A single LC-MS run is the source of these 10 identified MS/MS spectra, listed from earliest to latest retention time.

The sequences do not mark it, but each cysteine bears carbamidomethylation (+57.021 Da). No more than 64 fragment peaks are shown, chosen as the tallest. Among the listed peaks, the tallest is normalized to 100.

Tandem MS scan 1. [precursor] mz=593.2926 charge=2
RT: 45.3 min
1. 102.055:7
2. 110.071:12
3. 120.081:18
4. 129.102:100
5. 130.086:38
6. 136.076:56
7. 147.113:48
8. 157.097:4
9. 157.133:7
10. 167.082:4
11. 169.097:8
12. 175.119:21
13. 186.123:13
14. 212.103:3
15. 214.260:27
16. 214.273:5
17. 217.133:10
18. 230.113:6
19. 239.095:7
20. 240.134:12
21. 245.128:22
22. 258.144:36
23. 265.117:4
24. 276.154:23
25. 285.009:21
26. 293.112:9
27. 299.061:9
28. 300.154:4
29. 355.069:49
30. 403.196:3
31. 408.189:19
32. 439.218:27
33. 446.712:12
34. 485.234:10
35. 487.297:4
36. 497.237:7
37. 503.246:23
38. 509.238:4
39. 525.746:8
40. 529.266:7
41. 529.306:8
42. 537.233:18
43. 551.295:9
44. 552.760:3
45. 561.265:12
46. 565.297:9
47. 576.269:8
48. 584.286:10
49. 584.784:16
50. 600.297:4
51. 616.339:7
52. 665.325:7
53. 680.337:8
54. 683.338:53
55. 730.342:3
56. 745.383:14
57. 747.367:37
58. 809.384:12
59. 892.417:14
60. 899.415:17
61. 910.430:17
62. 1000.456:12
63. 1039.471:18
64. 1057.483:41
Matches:
1. KGTSEPFYEK | confident, 99%
PTMs: none; Elemental formula: C54H80N12O18; Calculated monoisotopic mass: 1184.5714 Da; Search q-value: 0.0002
Fragment ions:
- 147.113: y1
- 276.154: y2
- 439.218: y3
- 683.338: y5
- 899.415: y7
- 1000.456: y8
- 1057.483: y9
- 186.123: b2
- 503.246: b5
- 600.297: b6
- 747.367: b7
- 910.430: b8
- 1039.471: b9
- 129.102: y1-18
- 130.086: y1-17
- 258.144: y2-18
- 665.325: y5-18
- 169.097: b2-17
- 485.234: b5-18
- 730.342: b7-17
- 892.417: b8-18
- 446.712: b8-18^2
- 584.286: prec-18^2
- 584.784: prec-17^2
- 217.133: internal PF-28
- 245.128: internal PF
- 265.117: internal YE-28
- 293.112: internal YE
- 408.189: internal PFY
- 537.233: internal EPFY
- 102.055: imm. E
- 120.081: imm. F
- 136.076: imm. Y

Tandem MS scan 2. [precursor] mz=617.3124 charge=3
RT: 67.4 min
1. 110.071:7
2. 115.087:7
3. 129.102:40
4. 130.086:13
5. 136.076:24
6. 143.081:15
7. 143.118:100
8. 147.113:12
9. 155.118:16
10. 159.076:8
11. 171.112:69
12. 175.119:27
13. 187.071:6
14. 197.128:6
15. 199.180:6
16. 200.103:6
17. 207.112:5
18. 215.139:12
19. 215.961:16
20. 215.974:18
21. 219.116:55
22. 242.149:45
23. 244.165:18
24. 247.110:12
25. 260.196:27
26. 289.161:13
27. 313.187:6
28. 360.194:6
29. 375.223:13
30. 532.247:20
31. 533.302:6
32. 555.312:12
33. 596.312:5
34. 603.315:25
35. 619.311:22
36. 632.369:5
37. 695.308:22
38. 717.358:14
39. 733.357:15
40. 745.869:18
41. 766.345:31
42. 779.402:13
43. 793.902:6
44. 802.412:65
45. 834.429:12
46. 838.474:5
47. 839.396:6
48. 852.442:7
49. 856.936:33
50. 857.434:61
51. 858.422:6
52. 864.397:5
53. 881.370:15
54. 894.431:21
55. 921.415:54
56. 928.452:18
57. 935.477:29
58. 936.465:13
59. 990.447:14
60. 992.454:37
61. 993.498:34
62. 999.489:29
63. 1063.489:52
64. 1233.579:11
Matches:
1. M[Oxidation]VLTRPIAADAYNENR | confident, 99%
PTMs: oxidation on M1; Elemental formula: C78H128N24O26S; Calculated monoisotopic mass: 1848.9152 Da; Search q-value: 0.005
Fragment ions:
- 175.119: y1
- 289.161: y2
- 532.247: y4
- 695.308: y5
- 766.345: y6
- 881.370: y7
- 1233.579: y11
- 745.869: y13^2
- 802.412: y14^2
- 247.110: b2
- 360.194: b3
- 793.902: y14-17^2
- 219.116: a2
- 136.076: imm. Y

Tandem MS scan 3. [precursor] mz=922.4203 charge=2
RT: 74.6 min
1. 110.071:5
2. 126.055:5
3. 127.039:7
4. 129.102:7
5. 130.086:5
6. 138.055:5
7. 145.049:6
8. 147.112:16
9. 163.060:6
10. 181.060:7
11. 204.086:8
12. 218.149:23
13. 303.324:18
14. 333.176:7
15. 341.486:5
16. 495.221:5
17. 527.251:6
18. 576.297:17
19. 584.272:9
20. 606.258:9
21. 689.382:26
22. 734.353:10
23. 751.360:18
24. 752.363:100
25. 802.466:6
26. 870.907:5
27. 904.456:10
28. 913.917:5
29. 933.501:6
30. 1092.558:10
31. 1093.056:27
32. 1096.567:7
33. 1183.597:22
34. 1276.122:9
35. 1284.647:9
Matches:
1. DGTGDNTSYMIIDKDAK | confident, 99%
PTMs: none; Elemental formula: C76H122N20O31S; Calculated monoisotopic mass: 1842.8306 Da; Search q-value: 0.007
Fragment ions:
- 147.112: y1
- 218.149: y2
- 333.176: y3
- 576.297: y5
- 689.382: y6
- 802.466: y7
- 933.501: y8
- 1096.567: y9
- 1183.597: y10
- 1284.647: y11
- 129.102: y1-18
- 130.086: y1-17

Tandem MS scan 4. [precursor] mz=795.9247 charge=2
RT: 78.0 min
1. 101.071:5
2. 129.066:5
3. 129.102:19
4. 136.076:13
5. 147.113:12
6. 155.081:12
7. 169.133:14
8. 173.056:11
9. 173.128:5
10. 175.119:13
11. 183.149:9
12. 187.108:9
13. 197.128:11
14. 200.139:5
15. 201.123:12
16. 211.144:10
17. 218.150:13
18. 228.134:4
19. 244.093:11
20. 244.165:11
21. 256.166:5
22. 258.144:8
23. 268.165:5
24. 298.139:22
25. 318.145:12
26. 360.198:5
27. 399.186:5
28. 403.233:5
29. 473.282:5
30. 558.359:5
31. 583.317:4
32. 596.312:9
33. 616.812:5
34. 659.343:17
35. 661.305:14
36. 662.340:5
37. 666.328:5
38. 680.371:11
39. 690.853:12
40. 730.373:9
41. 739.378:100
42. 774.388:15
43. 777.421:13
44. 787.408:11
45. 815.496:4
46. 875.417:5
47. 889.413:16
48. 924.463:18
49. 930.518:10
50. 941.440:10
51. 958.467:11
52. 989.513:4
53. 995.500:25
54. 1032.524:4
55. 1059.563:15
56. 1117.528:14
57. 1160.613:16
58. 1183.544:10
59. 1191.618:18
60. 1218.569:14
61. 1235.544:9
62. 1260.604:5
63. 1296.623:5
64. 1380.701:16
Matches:
1. IPGYTEDEKLNIAK | confident, 99%
PTMs: none; Elemental formula: C71H115N17O24; Calculated monoisotopic mass: 1589.8301 Da; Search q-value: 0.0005
Fragment ions:
- 147.113: y1
- 218.150: y2
- 558.359: y5
- 815.496: y7
- 930.518: y8
- 1059.563: y9
- 1160.613: y10
- 662.340: y11^2
- 1380.701: y12
- 690.853: y12^2
- 739.378: y13^2
- 211.144: b2
- 268.165: b3
- 1260.604: b11
- 129.102: y1-18
- 200.139: y2-18
- 201.123: y2-17
- 730.373: y13-18^2
- 183.149: a2
- 787.408: prec-17^2
- 318.145: internal PGY
- 136.076: imm. Y
Likely co-fragmented peptide: DGAETDLDLGHYER, charge 2, m/z 795.86; its peaks: b2 173.056, y1 175.119, b3 244.093, y5 661.305, y6 774.388, y7 889.413, y9 1117.528, y10 1218.569

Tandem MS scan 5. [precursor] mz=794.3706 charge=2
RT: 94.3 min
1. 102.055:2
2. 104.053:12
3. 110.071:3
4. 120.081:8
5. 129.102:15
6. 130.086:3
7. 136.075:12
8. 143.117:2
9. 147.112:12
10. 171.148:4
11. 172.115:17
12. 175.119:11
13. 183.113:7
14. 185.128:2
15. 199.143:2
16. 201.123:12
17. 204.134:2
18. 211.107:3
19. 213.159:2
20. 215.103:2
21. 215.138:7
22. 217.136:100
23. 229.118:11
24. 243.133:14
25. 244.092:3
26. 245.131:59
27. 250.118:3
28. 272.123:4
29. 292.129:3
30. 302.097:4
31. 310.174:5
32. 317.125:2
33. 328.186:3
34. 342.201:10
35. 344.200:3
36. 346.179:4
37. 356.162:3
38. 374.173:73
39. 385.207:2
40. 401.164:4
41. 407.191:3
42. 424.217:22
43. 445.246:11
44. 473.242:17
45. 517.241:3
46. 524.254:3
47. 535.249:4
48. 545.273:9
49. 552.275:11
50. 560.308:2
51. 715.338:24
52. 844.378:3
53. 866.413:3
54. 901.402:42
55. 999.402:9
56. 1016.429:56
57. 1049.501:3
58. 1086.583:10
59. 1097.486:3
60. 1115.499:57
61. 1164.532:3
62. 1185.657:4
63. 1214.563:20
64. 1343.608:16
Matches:
1. MLEVVDGEYQNYK | confident, 99%
PTMs: none; Elemental formula: C70H106N16O24S; Calculated monoisotopic mass: 1586.7287 Da; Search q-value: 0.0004
Fragment ions:
- 147.112: y1
- 310.174: y2
- 424.217: y3
- 552.275: y4
- 715.338: y5
- 844.378: y6
- 901.402: y7
- 1016.429: y8
- 1115.499: y9
- 1214.563: y10
- 1343.608: y11
- 245.131: b2
- 374.173: b3
- 473.242: b4
- 129.102: y1-18
- 130.086: y1-17
- 407.191: y3-17
- 535.249: y4-17
- 999.402: y8-17
- 1097.486: y9-18
- 356.162: b3-18
- 217.136: a2
- 346.179: a3
- 445.246: a4
- 171.148: internal VV-28
- 199.143: internal VV
- 201.123: internal EV-28
- 211.107: internal EV-18
- 215.103: internal VD
- 215.138: internal LE-28
- 229.118: internal EV
- 243.133: internal LE
- 272.123: internal VDG
- 292.129: internal YQ
- 302.097: internal DGE
- 328.186: internal EVV
- 342.201: internal LEV
- 401.164: internal VDGE
- 102.055: imm. E
- 104.053: imm. M
- 136.075: imm. Y

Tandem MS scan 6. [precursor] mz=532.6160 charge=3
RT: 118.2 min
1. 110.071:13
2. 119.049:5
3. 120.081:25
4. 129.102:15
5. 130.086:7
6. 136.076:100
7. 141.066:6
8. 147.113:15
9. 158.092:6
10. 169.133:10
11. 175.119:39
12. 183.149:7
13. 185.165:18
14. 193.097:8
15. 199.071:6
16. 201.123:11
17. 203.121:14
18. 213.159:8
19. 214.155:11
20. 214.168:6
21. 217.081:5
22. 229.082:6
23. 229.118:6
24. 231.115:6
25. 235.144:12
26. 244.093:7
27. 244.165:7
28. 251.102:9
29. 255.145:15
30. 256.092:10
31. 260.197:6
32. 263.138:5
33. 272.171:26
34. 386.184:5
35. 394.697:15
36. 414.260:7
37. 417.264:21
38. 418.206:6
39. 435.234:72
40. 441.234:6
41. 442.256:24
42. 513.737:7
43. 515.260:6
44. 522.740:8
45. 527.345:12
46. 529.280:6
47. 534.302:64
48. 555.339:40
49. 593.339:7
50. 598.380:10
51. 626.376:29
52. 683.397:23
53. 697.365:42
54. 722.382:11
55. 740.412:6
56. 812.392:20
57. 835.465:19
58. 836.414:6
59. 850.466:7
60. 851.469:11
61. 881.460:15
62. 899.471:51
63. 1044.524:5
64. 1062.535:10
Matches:
1. RWVLAGTDYVYPR | confident, 99%
PTMs: none; Elemental formula: C75H110N20O19; Calculated monoisotopic mass: 1594.8256 Da; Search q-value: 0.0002
Fragment ions:
- 175.119: y1
- 272.171: y2
- 435.234: y3
- 534.302: y4
- 697.365: y5
- 812.392: y6
- 442.256: b3
- 555.339: b4
- 626.376: b5
- 683.397: b6
- 899.471: b8
- 1062.535: b9
- 158.092: y1-17
- 255.145: y2-17
- 418.206: y3-17
- 881.460: b8-18
- 441.234: b8-18^2
- 1044.524: b9-18
- 414.260: a3
- 527.345: a4
- 598.380: a5
- 185.165: internal VL-28
- 199.071: internal TD-18
- 213.159: internal VL
- 217.081: internal TD
- 235.144: internal YV-28
- 263.138: internal YV
- 136.076: imm. Y

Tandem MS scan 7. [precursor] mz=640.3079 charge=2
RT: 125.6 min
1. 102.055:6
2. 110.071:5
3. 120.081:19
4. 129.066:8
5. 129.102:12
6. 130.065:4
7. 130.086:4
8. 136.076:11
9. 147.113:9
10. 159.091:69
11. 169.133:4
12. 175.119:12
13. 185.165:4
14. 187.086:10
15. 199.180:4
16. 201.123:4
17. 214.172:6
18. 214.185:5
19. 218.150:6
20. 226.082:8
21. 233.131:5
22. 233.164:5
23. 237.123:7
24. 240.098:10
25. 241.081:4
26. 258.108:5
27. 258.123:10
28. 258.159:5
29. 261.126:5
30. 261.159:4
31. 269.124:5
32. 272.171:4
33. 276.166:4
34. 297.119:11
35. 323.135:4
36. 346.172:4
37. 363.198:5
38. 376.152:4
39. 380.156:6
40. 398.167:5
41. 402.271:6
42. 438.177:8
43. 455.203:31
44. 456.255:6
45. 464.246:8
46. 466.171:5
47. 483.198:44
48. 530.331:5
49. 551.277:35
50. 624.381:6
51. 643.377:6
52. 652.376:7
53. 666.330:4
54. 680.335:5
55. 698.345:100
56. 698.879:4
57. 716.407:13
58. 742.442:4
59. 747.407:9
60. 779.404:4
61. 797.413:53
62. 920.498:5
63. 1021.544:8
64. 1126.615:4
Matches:
1. [Gln->pyro-Glu]-QNAWVFSTSTR | confident, 99%
PTMs: cyclisation to pyroglutamate on the N-terminus; Elemental formula: C57H82N16O18; Calculated monoisotopic mass: 1278.5993 Da; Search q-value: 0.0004
Fragment ions:
- 175.119: y1
- 276.166: y2
- 363.198: y3
- 464.246: y4
- 551.277: y5
- 698.345: y6
- 797.413: y7
- 226.082: b2
- 297.119: b3
- 483.198: b4
- 258.159: y2-18
- 346.172: y3-17
- 680.335: y6-18
- 779.404: y7-18
- 466.171: b4-17
- 269.124: a3
- 455.203: a4
- 258.123: internal AW
- 120.081: imm. F
- 159.091: imm. W

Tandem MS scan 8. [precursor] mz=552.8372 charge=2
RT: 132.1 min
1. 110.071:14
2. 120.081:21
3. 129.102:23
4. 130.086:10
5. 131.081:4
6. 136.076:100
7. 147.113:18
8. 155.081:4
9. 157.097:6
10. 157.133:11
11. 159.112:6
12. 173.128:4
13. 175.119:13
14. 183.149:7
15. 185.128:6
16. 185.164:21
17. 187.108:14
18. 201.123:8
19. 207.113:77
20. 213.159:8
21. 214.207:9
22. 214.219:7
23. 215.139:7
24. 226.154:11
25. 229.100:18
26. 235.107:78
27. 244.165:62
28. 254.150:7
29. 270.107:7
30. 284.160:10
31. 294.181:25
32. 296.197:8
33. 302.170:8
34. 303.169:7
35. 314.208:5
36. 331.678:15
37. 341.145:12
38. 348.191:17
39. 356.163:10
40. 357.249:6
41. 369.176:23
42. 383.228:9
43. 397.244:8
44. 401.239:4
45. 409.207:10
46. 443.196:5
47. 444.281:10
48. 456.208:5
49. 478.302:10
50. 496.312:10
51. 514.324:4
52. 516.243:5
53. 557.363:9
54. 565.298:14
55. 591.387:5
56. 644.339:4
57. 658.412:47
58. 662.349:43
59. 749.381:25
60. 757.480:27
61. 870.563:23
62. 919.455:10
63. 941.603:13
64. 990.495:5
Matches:
1. YALVTLSLPK | confident, 99%
PTMs: none; Elemental formula: C53H89N11O14; Calculated monoisotopic mass: 1103.6590 Da; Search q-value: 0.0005
Fragment ions:
- 147.113: y1
- 244.165: y2
- 357.249: y3
- 444.281: y4
- 557.363: y5
- 658.412: y6
- 757.480: y7
- 870.563: y8
- 941.603: y9
- 235.107: b2
- 348.191: b3
- 129.102: y1-18
- 130.086: y1-17
- 226.154: y2-18
- 207.113: a2
- 157.133: internal AL-28
- 173.128: internal VT-28
- 185.128: internal AL
- 185.164: internal LV-28
- 201.123: internal VT
- 213.159: internal LV
- 215.139: internal TL
- 284.160: internal TLS-18
- 296.197: internal LVT-18
- 302.170: internal TLS
- 314.208: internal LVT
- 401.239: internal VTLS
- 136.076: imm. Y

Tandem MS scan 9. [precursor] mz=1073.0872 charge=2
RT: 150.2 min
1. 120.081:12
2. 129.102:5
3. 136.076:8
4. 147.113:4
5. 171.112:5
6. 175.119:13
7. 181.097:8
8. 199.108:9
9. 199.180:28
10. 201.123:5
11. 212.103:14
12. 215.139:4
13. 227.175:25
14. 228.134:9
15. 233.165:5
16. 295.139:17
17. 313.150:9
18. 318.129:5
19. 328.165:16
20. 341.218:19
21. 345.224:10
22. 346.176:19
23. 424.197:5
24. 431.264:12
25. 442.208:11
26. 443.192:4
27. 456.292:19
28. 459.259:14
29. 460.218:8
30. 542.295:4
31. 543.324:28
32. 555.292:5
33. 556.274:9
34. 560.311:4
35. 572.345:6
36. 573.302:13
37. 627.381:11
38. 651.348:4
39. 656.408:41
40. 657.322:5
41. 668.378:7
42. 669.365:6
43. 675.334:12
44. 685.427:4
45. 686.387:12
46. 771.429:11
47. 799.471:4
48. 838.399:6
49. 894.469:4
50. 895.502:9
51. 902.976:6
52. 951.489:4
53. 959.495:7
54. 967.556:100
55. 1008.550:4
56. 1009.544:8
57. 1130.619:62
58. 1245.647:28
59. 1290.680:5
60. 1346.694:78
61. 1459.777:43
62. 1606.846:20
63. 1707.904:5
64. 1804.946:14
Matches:
1. LINPTFITDYPVDISPLAR | confident, 99%
PTMs: none; Elemental formula: C100H157N23O29; Calculated monoisotopic mass: 2144.1518 Da; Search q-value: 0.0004
Fragment ions:
- 175.119: y1
- 456.292: y4
- 543.324: y5
- 656.408: y6
- 771.429: y7
- 967.556: y9
- 1130.619: y10
- 1245.647: y11
- 1346.694: y12
- 1459.777: y13
- 1606.846: y14
- 1707.904: y15
- 1804.946: y16
- 902.976: y16^2
- 227.175: b2
- 341.218: b3
- 686.387: b6
- 799.471: b7
- 894.469: y16-17^2
- 951.489: y17-17^2
- 668.378: b6-18
- 669.365: b6-17
- 199.180: a2
- 171.112: internal PT-28
- 181.097: internal PT-18
- 199.108: internal PT
- 201.123: internal IS
- 212.103: internal NP
- 215.139: internal IT
- 228.134: internal IN
- 295.139: internal NPT-18
- 313.150: internal NPT
- 328.165: internal PTF-18
- 346.176: internal PTF
- 459.259: internal PTFI
- 460.218: internal NPTF
- 560.311: internal PTFIT
- 675.334: internal PTFITD
- 120.081: imm. F
- 136.076: imm. Y

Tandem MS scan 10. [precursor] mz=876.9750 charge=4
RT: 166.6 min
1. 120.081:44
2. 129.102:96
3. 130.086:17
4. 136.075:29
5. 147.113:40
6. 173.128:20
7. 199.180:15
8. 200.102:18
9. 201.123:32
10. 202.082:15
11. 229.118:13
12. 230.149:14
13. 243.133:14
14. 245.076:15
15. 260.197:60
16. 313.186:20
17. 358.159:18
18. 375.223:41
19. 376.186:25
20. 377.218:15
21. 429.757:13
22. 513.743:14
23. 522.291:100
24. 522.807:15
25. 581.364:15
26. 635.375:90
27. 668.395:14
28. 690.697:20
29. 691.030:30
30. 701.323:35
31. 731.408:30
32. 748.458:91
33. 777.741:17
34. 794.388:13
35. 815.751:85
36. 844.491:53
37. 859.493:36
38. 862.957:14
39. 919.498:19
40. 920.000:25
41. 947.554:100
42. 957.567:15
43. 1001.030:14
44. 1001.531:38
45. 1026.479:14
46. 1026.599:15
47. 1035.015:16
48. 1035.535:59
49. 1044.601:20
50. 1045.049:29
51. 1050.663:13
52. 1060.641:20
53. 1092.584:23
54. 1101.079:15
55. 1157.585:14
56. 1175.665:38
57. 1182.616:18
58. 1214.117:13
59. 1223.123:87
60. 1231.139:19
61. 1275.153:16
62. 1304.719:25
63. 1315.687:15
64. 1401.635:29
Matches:
1. FTKPGVTLISPPPHHDIYSIEDLAQLIFDLK | confident, 99%
PTMs: none; Elemental formula: C165H254N38O46; Calculated monoisotopic mass: 3503.8704 Da; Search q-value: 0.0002
Fragment ions:
- 147.113: y1
- 260.197: y2
- 375.223: y3
- 522.291: y4
- 635.375: y5
- 748.458: y6
- 947.554: y8
- 1060.641: y9
- 1175.665: y10
- 1182.616: y20^2
- 1231.139: y21^2
- 377.218: b3
- 731.408: b7
- 844.491: b8
- 957.567: b9
- 1044.601: b10
- 522.807: b10^2
- 862.957: b16^2
- 919.498: b17^2
- 1001.030: b18^2
- 1101.079: b20^2
- 1223.123: b22^2
- 815.751: b22^3
- 129.102: y1-18
- 130.086: y1-17
- 859.493: y7-17
- 429.757: y7-18^2
- 1026.599: b10-18
- 1035.535: b19-18^2
- 1092.584: b20-17^2
- 1214.117: b22-18^2
- 173.128: internal VT-28
- 200.102: internal AQ
- 201.123: internal VT
- 229.118: internal DI
- 230.149: internal TK
- 243.133: internal IE
- 245.076: internal ED
- 313.186: internal LAQ
- 358.159: internal IED
- 376.186: internal IFD
- 581.364: internal PGVTLI
- 120.081: imm. F
- 136.075: imm. Y
- 920.000: b17^2+i

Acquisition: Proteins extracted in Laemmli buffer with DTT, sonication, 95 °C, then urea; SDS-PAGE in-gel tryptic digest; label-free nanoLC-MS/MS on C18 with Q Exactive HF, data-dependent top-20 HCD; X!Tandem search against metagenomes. The proteins were cleaved with trypsin.